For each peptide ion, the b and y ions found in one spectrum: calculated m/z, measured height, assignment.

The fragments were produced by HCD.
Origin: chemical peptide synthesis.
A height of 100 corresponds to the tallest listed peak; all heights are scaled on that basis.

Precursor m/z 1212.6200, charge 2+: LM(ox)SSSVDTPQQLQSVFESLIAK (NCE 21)
(147.113 : 2) y1+
(218.150 : 14) y2+
(261.127 : 8) b2+
(331.234 : 16) y3+
(348.159 : 4) b3+
(435.191 : 7) b4+
(444.318 : 6) y4+
(522.223 : 6) b5+
(531.350 : 14) y5+
(621.291 : 24) b6+
(660.393 : 12) y6+
(736.318 : 46) b7+
(794.441 : 5) y14++
(807.461 : 38) y7+
(837.366 : 60) b8+
(844.965 : 4) y15++
(902.478 : 1) y16++
(906.529 : 6) y8+
(993.562 : 27) y9+
(995.528 : 4) y18++
(1062.477 : 8) b10+
(1082.560 : 27) y20++
(1121.620 : 25) y10+
(1156.078 : 5) y21++
(1190.536 : 11) b11+
(1234.704 : 18) y11+
(1303.620 : 14) b12+
(1362.763 : 10) y12+
(1431.678 : 12) b13+
(1490.821 : 2) y13+
(1518.710 : 3) b14+
(1587.874 : 100) y14+
(1617.779 : 10) b15+
(1688.922 : 26) y15+
(1764.847 : 2) b16+
(1803.949 : 28) y16+
(1893.890 : 2) b17+
(1903.017 : 6) y17+
(1990.049 : 4) y18+

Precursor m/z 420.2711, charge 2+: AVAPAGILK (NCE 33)
(147.113 : 100) y1+
(171.113 : 62) b2+
(242.150 : 11) b3+
(260.197 : 27) y2+
(299.700 : 46) y6++
(339.203 : 25) b4+
(410.240 : 20) b5+
(430.302 : 64) y4+
(467.261 : 6) b6+
(501.340 : 24) y5+
(580.345 : 23) b7+
(598.392 : 53) y6+
(669.429 : 48) y7+
(693.429 : 5) b8+

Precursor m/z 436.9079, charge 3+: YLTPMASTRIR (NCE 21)
(277.155 : 15) b2+
(378.202 : 5) b3+
(417.734 : 3) y7++
(466.261 : 48) y8++
(516.785 : 100) y9++
(573.327 : 18) y10++

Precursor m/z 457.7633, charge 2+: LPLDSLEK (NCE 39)
(147.113 : 69) y1+
(211.144 : 60) b2+
(276.155 : 42) y2+
(389.239 : 18) y3+
(401.221 : 66) y7++
(476.271 : 53) y4+
(526.287 : 13) b5+
(591.298 : 78) y5+
(704.383 : 100) y6+
(801.435 : 35) y7+

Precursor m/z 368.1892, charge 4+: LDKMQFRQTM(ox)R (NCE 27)
(175.119 : 44) y1+
(414.546 : 20) y9+++
(427.719 : 17) y6++
(452.889 : 54) y10+++
(460.245 : 19) b7++
(491.748 : 28) y7++
(557.268 : 100) y8++
(621.316 : 8) y9++

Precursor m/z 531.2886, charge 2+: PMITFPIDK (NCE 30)
(147.113 : 31) y1+
(229.101 : 81) b2+
(262.140 : 20) y2+
(342.185 : 14) b3+
(375.224 : 3) y3+
(443.232 : 7) b4+
(472.277 : 79) y4+
(590.301 : 10) b5+
(619.345 : 21) y5+
(720.393 : 60) y6+
(833.477 : 100) y7+
(964.517 : 57) y8+

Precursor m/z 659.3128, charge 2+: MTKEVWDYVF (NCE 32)
(166.086 : 100) y1+
(265.155 : 21) y2+
(490.233 : 21) b4+
(589.301 : 18) b5+
(775.381 : 9) b6+
(890.408 : 41) b7+
(1053.471 : 30) b8+